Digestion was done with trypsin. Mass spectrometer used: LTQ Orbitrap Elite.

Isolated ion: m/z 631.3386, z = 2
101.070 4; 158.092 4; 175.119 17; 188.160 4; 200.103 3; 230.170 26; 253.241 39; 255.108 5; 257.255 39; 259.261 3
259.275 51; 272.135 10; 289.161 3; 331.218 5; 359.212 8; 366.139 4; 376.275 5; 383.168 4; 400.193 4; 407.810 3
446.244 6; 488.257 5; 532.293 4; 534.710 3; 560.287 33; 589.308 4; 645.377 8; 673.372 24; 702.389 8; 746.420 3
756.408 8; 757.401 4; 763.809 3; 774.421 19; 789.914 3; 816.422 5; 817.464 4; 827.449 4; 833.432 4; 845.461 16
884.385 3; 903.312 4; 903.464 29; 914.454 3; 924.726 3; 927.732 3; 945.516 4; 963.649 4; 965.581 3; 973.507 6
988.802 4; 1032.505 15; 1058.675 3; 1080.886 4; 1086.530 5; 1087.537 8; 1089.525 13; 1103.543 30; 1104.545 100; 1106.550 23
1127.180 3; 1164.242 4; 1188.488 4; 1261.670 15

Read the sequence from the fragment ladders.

For the precursor at m/z 631.3386 in charge state 2+, the neutral mass is 1260.663 Da.

Starting from water plus a proton (19.018), the y series reads from the C-terminus:
y1 175.119: +156.101 = R
y2 289.161: +114.042 = N
y4 488.257: +199.096 = tentatively A + Q, order unknown
y5 589.308: +101.051 = T
y6 702.389: +113.081 = L/I
y8 903.464: +201.075 = tentatively N + S, order unknown
From the last y ion up to MH+: 358.21 = E with the terminal +229.16

Reading from the N-terminal end, the b series starts at a proton (1.007):
b1 359.212: +358.205 = E with the terminal +229.16
b2 446.244: +87.032 = S
b3 560.287: +114.043 = N
b4 673.372: +113.085 = L/I
b5 774.421: +101.049 = T
b6 845.461: +71.040 = A
b7 973.507: +128.046 = Q
Gap from the last b ion to MH+ - H2O: 270.15 = tentatively N + R, order unknown

The matched peptide is (+229.16)-ESNITAQNR, calculated mass 1260.663 Da. The steps do not tell L from I, so the letters chosen there are not shown by the ladders.

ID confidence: 99%
Identified fragments: 560.287 b3, 903.464 y8, 230.170 whole tag, 673.372 b4, 774.421 b5, 175.119 y1, 845.461 b6, 1261.670 p, 272.135 y2-NH3, 702.389 y6, 645.377 a4, 359.212 b1, 756.408 b5-H2O, 446.244 b2, 973.507 b7, 488.257 y4, 331.218 a1, 400.193 y3-NH3, 817.464 a6, 945.516 a7, 158.092 y1-NH3, 532.293 a3, 827.449 b6-H2O, 101.070 imm. Q, 589.308 y5, 289.161 y2, 746.420 a5